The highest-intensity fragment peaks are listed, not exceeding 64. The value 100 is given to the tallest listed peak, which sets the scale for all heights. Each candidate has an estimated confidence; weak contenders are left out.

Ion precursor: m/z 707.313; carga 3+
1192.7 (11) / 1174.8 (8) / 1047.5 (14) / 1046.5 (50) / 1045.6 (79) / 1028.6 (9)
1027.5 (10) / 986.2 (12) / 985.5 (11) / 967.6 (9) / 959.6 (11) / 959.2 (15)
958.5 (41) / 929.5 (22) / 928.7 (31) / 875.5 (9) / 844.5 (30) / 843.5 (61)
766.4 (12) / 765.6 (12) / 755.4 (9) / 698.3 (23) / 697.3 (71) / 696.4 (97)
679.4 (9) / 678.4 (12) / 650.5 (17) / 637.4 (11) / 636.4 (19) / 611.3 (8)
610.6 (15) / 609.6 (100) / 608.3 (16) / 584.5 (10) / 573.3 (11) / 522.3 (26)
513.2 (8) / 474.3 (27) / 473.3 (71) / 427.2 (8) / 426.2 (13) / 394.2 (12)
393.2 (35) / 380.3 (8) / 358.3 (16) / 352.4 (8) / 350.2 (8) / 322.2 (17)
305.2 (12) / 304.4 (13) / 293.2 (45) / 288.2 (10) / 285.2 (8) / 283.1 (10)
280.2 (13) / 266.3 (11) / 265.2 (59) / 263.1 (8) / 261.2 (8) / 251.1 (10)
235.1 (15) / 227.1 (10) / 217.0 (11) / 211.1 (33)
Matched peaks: {"y2 +FR": 322.2, "y3 +A": 393.2, "y4 +E": 522.3, "y5 +S": 609.6, "y6 +S": 696.4, "y7 +F": 843.5, "y8 +D": 958.5, "y9 +S": 1045.6, "y10 +F": 1192.7, "b2 +YE": 293.2, "b5 +PLF": 650.5, "y9-H2O": 1027.5, "a2": 265.2, "y11(2+) or y6-H2O": 678.4, "y3+i": 394.2, "y5+i": 610.6, "y7+i": 844.5, "y9+i": 1046.5}
Proposed sequence: YEPLFDYFSDFSSEAFR (firm)
PTMs: none; Explained intensity: 51%; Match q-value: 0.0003; Precursor neutral mass: 2118.917 Da; Order not fixed by the main ion series: Y1-E2, P3-F5, D6-Y7, F16-R17

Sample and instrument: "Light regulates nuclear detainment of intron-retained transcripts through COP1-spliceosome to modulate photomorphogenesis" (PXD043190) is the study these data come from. Derived from Arabidopsis thaliana. Recorded for this sample: genotype: DCS4 overexpression (Flag tag); treatment: immunoprecipitation bait DCS4 (Flag tag). Proteolytic enzyme: trypsin. Spectra were acquired by HCD fragmentation; the instrument was Orbitrap Fusion. Low-resolution MS/MS; allow 0.5 m/z on fragment masses.